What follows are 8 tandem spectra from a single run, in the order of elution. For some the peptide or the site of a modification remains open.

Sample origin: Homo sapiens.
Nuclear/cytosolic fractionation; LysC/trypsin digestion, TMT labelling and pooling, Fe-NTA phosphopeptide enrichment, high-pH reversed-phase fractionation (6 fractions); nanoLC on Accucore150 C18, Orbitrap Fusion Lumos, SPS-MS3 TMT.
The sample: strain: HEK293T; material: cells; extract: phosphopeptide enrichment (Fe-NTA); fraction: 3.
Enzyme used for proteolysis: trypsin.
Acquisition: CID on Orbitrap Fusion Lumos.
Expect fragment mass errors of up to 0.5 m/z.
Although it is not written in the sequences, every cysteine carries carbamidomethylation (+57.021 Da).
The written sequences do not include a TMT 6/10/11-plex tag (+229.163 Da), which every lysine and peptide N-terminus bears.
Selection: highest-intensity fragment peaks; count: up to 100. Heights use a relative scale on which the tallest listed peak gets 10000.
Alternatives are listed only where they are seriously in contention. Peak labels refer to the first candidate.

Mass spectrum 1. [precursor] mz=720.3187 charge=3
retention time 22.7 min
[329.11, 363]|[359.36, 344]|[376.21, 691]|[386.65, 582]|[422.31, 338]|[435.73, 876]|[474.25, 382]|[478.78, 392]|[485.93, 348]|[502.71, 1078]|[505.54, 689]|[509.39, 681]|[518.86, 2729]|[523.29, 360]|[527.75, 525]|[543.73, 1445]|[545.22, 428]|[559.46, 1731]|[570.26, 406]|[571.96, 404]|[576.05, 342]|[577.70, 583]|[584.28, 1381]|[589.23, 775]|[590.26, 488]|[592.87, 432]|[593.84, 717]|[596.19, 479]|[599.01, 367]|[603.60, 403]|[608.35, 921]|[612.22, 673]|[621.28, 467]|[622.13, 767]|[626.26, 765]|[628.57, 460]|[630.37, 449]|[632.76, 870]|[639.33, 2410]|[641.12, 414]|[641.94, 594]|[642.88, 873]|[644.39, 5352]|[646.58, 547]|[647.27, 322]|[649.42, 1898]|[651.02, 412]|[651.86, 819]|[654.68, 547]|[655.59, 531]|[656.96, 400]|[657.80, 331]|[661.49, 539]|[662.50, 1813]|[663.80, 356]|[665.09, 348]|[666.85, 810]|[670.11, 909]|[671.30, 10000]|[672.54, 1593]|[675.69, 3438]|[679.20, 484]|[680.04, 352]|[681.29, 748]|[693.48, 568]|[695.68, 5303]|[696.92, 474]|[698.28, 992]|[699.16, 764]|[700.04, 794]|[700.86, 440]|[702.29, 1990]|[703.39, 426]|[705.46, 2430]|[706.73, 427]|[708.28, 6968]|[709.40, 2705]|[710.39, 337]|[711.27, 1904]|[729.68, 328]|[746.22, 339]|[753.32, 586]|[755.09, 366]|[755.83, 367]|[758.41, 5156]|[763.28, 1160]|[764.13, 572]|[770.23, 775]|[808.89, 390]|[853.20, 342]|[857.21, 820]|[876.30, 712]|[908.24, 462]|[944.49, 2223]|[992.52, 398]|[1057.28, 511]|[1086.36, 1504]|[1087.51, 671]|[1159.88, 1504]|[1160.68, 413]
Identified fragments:
422.31  y3 +CSR
509.39  y4 +S
857.21  y8
944.49  y9 +S
758.41  y14(2+)
359.36  b1 +E
644.39  b4 +PST
608.35  b9(2+)
651.86  b10(2+) +S
695.68  b11(2+) +S
559.46  b9-H3PO4(2+)
642.88  b10-H2O(2+)
Shortlist: {"EPSTPPS[Phospho]PISSSSSSCSR": "confident"}
Backbone bonds with an ion: 7 of 17

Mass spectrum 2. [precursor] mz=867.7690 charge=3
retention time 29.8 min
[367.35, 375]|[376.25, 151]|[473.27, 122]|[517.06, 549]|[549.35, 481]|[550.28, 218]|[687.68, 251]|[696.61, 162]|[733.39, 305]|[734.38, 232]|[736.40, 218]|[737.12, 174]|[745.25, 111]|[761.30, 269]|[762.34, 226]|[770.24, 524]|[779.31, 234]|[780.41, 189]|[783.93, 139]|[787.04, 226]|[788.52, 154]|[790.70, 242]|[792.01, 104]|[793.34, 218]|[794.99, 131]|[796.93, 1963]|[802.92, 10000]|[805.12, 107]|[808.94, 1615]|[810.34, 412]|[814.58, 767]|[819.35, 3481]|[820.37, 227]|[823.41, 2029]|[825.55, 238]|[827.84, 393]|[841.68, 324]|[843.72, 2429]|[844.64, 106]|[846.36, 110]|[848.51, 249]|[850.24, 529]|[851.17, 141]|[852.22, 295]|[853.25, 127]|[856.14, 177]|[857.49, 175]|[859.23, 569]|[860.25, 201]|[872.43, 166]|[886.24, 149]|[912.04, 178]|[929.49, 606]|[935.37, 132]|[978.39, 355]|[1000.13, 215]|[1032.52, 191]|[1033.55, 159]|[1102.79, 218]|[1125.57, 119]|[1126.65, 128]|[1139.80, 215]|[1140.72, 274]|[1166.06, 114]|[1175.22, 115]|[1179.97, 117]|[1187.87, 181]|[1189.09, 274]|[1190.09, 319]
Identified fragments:
733.39  y2 +KK
367.35  y2(2+)
848.51  y3 +D
843.72  y8(2+)
859.23  b5
823.41  y9-H3PO4(2+)
761.30  b5-H3PO4
736.40  b9-H3PO4(2+)
860.25  b5 iso1
Shortlist: {"SYS[Phospho]PDGKES[Phospho]PSDKK": "leaning", "S[Phospho]YSPDGKES[Phospho]PSDKK": "doubtful"}

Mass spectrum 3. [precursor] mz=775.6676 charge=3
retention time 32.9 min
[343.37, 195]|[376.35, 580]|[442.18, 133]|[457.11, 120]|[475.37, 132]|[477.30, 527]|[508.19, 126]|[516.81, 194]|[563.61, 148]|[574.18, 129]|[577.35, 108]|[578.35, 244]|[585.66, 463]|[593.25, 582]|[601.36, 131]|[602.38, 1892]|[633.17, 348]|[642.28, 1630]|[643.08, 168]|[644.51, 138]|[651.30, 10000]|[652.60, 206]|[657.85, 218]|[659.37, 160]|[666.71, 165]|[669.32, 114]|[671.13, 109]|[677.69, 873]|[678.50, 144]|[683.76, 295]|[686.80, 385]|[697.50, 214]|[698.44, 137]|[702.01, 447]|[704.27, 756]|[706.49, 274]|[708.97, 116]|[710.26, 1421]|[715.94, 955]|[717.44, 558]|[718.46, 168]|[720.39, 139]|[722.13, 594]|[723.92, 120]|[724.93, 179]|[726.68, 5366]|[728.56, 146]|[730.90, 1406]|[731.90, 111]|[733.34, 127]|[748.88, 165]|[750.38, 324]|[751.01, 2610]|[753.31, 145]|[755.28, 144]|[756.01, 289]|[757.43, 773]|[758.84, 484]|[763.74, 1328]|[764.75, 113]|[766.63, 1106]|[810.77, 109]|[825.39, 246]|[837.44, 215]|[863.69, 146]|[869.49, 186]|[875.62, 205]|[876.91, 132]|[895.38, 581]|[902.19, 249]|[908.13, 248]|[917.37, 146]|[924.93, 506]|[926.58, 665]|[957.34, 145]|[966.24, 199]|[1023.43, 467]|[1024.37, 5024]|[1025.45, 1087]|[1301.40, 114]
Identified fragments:
376.35  y1 +K
477.30  y2 +T
578.35  y3 +T
651.30  y10(2+)
715.94  y11(2+) +E
751.01  y12(2+) +A
895.38  b7
1024.37  b8 +E
924.93  b16(2+)
602.38  y10-H3PO4(2+)
642.28  y10-H2O(2+)
730.90  y13-H3PO4(2+)
1023.43  b9-H3PO4
825.39  b15-H3PO4(2+)
1025.45  b8 iso1
Shortlist: {"AGLES[Phospho]GAEPGDGDS[Phospho]DTTK": "fairly confident", "AGLES[Phospho]GAEPGDGDSDT[Phospho]TK": "doubtful"}
Backbone bonds with an ion: 6 of 17

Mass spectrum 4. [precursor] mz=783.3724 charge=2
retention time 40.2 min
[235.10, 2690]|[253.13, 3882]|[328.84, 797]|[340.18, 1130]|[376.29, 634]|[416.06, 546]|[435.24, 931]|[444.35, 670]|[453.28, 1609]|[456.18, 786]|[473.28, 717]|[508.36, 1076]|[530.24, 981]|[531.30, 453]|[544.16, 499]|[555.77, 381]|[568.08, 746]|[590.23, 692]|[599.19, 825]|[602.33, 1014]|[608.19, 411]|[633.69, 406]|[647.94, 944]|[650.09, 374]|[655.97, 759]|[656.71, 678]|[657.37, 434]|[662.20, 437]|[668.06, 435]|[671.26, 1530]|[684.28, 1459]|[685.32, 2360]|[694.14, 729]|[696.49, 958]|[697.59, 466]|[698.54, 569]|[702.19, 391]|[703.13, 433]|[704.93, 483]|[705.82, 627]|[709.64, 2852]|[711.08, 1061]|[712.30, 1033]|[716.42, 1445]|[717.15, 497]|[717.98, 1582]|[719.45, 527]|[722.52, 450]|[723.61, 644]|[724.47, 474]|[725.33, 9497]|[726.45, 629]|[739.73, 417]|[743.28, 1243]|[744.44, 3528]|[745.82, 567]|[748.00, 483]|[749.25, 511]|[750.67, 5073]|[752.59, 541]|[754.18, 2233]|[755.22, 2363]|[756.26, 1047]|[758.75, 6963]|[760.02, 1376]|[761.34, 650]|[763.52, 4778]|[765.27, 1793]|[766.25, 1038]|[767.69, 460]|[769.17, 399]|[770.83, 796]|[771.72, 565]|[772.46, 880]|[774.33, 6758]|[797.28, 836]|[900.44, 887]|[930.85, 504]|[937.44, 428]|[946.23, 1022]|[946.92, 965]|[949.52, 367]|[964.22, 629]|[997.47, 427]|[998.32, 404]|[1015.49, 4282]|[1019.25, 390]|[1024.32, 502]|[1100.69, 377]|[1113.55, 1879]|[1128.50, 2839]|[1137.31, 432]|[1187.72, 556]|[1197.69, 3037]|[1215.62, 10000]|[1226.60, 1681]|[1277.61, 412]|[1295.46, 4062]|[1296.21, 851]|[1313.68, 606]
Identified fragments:
253.13  y2 +PH
340.18  y3 +S
453.28  y4 +L
696.49  y6 +QD
797.28  y7 +T
444.35  b2 +TL
602.33  b4 +SA
1113.55  b8
1226.60  b9 +L
1313.68  b10 +S
235.10  y2-H2O
435.24  y4-H2O
937.44  y9-H3PO4
671.26  b5-H3PO4
772.46  b6-H3PO4
900.44  b7-H3PO4
1015.49  b8-H3PO4
1128.50  b9-H3PO4
1215.62  b10-H3PO4
774.33  precursor-H2O(2+)
697.59  y6 iso1
Shortlist: {"TLSAS[Phospho]TQDLSPH": "fairly confident"}
Backbone bonds with an ion: 7 of 11

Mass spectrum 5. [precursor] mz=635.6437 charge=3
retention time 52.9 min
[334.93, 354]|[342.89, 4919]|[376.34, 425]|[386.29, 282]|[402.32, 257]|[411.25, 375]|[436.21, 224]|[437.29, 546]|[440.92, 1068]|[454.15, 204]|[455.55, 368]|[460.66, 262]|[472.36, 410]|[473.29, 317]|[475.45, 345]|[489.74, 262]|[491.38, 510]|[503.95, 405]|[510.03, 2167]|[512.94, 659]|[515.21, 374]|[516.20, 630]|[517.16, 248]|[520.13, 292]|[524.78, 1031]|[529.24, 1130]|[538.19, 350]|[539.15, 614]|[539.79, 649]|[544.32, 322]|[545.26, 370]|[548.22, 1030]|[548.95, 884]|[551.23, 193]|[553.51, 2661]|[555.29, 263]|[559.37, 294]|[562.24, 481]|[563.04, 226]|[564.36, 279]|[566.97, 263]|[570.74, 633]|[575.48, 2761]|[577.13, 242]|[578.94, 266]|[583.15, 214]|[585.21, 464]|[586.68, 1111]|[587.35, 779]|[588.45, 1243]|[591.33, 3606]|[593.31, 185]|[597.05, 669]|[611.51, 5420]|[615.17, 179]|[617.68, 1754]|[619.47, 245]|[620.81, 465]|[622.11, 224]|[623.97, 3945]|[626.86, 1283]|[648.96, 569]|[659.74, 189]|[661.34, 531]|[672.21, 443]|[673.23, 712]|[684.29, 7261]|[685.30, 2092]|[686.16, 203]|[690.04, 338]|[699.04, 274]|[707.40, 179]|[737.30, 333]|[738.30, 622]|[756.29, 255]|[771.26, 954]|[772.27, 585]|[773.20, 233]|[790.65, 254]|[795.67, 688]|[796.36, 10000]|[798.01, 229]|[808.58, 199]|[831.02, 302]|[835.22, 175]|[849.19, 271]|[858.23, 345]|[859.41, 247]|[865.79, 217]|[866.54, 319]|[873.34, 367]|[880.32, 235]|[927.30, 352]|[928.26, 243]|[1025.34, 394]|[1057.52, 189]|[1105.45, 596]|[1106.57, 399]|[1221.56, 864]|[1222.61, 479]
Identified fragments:
402.32  y3 +NIR
516.20  y4 +N
587.35  y5 +A
440.92  y8(2+) +PVP
472.36  b2 +EL
771.26  b5 +PDS
1025.34  b7 +SS[Phospho]
342.89  y6(2+) or b4(2+)
611.51  y11(2+) or b9(2+)
684.29  y6 or b4
1221.56  y11 or b9
517.16  y4 iso1
772.27  b5 iso1
Shortlist: {"ELPDSSS[Phospho]PVPANNIR": "leaning", "ELPDSS[Phospho]SPVPANNIR": "doubtful"}

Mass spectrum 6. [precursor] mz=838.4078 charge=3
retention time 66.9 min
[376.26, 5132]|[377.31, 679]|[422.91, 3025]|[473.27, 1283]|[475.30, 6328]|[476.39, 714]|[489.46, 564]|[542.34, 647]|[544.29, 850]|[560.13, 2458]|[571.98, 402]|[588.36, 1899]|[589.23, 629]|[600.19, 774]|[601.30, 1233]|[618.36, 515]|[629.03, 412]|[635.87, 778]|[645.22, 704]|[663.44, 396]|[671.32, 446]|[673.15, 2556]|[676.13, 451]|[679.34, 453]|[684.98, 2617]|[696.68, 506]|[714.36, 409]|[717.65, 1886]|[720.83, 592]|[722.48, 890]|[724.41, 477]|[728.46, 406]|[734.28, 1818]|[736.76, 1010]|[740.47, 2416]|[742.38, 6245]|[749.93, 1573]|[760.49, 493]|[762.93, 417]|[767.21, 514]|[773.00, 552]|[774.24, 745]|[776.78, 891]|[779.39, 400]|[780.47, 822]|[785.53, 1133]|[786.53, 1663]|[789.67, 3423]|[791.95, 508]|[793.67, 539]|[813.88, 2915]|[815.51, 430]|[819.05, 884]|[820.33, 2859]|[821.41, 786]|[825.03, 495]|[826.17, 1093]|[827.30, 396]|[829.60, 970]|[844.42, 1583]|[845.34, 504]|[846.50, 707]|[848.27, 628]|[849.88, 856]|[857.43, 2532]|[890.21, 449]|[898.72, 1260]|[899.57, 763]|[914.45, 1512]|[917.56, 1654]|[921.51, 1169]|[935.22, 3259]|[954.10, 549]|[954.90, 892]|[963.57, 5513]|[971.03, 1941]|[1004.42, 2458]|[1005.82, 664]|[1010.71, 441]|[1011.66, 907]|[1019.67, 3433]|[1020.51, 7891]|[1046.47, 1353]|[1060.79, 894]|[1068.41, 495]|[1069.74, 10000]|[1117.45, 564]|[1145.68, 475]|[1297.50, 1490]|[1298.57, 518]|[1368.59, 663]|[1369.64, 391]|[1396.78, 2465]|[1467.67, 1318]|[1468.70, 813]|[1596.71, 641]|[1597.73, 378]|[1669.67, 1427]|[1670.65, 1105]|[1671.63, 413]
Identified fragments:
376.26  y1 +K
475.30  y2 +V
588.36  y3 +I
846.50  y5 +EE
917.56  y6 +A
1046.47  y7 +E
1145.68  y8 +V
673.15  y10(2+) +QA
848.27  b7
1297.50  b11
1368.59  b12 +A
684.98  b12(2+)
1467.67  b13 +V
734.28  b13(2+)
1596.71  b14 +E
898.72  b16(2+) +AE
963.57  b17(2+) +E
1019.67  b18(2+) +I
1069.74  b19(2+) +V
635.87  b12-H3PO4(2+)
789.67  b14-H2O(2+)
785.53  b15-H3PO4(2+)
849.88  b16-H3PO4(2+)
971.03  b18-H3PO4(2+)
618.36  a5
749.93  y12(2+) or b14-H3PO4(2+)
914.45  b17-H3PO4(2+) or y16-H3PO4(2+)
377.31  y1 iso1
476.39  y2 iso1
1298.57  b11 iso1
1468.70  b13 iso1
1597.73  b14 iso1
Shortlist: {"NGTSGSDS[Phospho]PGQAVEAEEIVK": "leaning", "NGTS[Phospho]GSDSPGQAVEAEEIVK": "doubtful", "NGTSGS[Phospho]DSPGQAVEAEEIVK": "doubtful", "NGT[Phospho]SGSDSPGQAVEAEEIVK": "doubtful"}

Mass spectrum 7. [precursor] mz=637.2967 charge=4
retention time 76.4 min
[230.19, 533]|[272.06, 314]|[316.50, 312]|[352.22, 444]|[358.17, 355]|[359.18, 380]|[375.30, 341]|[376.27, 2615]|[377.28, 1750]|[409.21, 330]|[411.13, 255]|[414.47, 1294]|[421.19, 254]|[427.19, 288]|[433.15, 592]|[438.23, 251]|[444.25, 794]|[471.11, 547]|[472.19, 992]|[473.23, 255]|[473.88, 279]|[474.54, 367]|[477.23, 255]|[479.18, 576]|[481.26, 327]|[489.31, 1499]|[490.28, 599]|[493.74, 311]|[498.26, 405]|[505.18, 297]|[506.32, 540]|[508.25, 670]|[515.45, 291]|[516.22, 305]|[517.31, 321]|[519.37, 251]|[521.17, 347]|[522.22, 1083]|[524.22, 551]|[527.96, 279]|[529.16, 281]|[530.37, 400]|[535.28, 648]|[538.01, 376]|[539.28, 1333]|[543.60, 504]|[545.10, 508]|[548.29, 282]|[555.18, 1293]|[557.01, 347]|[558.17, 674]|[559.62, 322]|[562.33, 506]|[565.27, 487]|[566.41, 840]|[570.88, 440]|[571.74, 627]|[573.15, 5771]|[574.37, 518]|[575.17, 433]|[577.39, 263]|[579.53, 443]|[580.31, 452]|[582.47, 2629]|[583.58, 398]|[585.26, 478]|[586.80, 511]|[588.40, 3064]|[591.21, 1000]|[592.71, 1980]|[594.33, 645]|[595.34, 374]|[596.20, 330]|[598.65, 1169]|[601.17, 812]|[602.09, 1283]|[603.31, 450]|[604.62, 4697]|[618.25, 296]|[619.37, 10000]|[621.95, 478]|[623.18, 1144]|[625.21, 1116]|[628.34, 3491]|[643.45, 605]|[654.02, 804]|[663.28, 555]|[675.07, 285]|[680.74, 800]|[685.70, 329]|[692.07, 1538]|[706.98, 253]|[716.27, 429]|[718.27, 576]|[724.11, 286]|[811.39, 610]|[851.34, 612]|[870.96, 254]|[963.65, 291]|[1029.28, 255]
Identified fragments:
376.27  y1 +K
489.31  y2 +I
414.47  y5(2+) +PQL
582.47  y9(2+)
472.19  y2-NH3
692.07  b10-H3PO4(2+) or b9(2+)
473.23  y2-NH3 iso1
490.28  y2 iso1
Shortlist: {"ES[Phospho]ES[Phospho]ESDETPPAAPQLIK": "tentative", "ESES[Phospho]ES[Phospho]DETPPAAPQLIK": "doubtful", "ES[Phospho]ESES[Phospho]DETPPAAPQLIK": "doubtful"}

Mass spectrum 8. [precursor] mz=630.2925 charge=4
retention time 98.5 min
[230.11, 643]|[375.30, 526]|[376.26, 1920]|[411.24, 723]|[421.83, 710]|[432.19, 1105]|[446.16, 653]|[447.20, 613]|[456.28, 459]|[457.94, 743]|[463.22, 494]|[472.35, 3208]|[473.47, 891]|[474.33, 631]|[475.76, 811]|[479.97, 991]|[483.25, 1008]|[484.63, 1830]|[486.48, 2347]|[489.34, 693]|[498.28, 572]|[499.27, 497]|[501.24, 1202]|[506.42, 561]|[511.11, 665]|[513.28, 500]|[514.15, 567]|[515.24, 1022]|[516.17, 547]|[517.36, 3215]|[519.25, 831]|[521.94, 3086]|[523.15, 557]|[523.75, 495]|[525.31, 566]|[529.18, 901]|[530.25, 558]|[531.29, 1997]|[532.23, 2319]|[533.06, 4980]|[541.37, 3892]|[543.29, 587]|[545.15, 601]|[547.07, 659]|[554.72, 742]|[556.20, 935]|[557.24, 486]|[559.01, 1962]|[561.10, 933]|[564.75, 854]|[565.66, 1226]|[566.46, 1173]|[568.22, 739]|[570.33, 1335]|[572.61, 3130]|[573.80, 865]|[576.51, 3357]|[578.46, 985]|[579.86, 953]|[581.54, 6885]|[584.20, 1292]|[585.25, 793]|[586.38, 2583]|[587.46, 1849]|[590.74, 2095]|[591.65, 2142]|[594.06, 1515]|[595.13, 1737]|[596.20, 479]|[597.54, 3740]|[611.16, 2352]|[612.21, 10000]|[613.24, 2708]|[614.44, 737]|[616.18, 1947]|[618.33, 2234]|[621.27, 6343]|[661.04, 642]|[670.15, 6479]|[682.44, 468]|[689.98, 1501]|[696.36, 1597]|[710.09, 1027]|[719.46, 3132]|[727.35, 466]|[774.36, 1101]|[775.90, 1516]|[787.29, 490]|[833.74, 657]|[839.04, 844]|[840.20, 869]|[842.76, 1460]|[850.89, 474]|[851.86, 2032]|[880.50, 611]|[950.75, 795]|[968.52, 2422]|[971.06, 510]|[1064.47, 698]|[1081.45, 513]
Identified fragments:
375.30  y3 +ISR
432.19  y4 +G
519.25  y5 +S
618.33  y6 +V
486.48  y9(2+) +ESH
521.94  y10(2+) +A
586.38  y11(2+) +E
670.15  y12(2+) +S[Phospho]
719.46  y13(2+) +V
775.90  y14(2+) +I
446.16  b2 +ES
968.52  b6
1081.45  b7 +I
774.36  b11(2+)
839.04  b12(2+) +E
501.24  y5-H2O
689.98  b10-H3PO4(2+)
Shortlist: {"ESYTEEIVS[Phospho]EAESHVSGISR": "confident"}
Backbone bonds with an ion: 12 of 19